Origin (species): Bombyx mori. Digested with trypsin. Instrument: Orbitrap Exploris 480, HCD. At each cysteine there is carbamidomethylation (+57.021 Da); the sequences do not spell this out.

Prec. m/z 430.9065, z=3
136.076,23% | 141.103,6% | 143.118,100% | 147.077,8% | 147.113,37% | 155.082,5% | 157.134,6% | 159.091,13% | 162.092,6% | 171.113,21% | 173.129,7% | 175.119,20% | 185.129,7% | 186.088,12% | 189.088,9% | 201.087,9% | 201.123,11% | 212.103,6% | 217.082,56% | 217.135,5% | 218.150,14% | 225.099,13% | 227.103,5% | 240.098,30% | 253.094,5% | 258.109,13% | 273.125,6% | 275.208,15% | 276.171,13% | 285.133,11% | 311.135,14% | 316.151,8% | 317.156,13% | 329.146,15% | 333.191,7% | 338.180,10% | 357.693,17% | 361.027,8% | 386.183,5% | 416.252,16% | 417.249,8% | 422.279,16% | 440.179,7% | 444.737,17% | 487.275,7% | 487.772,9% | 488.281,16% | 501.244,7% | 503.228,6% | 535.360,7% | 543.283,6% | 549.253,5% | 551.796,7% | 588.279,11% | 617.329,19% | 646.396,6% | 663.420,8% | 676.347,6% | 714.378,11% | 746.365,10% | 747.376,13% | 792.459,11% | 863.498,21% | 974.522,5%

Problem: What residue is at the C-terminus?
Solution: The residue is lysine (K).

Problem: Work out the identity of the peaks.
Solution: 147.113 y1 +K, 275.208 y2 +K, 422.279 y3 +F, 535.360 y4 +I, 663.420 y5 +Q, 792.459 y6 +E, 863.498 y7 +A, 171.113 b2 +AV, 646.396 y5-NH3, 974.522 y8-NH3, 487.275 y8-H2O++, 487.772 y8-NH3++, 551.796 y9-H2O++, 143.118 a2, 311.135 internal EQA-H2O, 329.146 internal EQA

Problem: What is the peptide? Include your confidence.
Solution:
1. AVEQAEQIFKK, probability 0.99

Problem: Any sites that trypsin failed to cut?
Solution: Missed sites: 1, after K10.

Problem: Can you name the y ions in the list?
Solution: y1, y2, y3, y4, y5, y6 and y7.